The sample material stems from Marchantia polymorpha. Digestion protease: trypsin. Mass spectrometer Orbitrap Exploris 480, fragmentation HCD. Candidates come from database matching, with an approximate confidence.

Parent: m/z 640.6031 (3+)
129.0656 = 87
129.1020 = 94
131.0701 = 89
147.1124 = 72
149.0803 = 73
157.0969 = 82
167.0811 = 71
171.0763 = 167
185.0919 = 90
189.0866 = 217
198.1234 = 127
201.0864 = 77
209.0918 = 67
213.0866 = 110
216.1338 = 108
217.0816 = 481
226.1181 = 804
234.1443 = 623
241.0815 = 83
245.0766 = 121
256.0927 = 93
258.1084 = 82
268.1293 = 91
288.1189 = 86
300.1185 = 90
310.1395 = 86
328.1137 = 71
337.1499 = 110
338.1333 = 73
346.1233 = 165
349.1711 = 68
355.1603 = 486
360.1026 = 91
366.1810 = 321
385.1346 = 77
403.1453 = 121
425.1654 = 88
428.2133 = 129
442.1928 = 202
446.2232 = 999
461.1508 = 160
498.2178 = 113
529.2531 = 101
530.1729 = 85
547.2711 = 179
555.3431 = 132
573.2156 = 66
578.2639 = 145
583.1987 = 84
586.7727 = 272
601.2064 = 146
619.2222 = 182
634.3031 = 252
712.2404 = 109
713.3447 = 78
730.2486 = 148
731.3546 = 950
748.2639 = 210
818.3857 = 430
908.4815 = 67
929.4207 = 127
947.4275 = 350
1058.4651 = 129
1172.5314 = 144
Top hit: TDEDSAEPQESPSTPDSK (99%)
Precursor error: -2.1 ppm; Explained intensity: 86%; Backbone bonds with an ion: 14 of 17; Measured neutral mass: 1918.787 Da
Matched peaks: 129.10 y1-H2O, 147.11 y1, 157.10 internal SP-CO, 167.08 internal SP-H2O, 185.09 internal SP, 189.09 a2, 198.12 internal PQ-CO, 201.09 internal AE, 213.09 internal PD, 216.13 y2-H2O, 217.08 b2, 226.12 internal PQ, 234.14 y2, 245.08 internal DE, 258.11 internal QE, 288.12 internal SAE, 300.12 internal PDS, 328.11 b3-H2O, 337.15 internal EPQ-H2O, 346.12 b3, 349.17 y3, 355.16 internal EPQ, 360.10 internal DED, 366.18 y7^2, 403.15 internal EDSA, 428.21 y4-H2O, 442.19 internal PQES, 446.22 y4, 461.15 b4, 498.22 internal PSTPD, 530.17 b5-H2O, 547.27 y5, 578.26 y11-NH3^2, 586.77 y11^2, 601.21 b6-H2O, 619.22 b6, 634.30 y6, 713.34 y7-H2O, 730.25 b7-H2O, 731.35 y7, 748.26 b7, 818.39 y8, 929.42 y9-H2O, 947.43 y9, 1058.47 y10-NH3, 1172.53 y11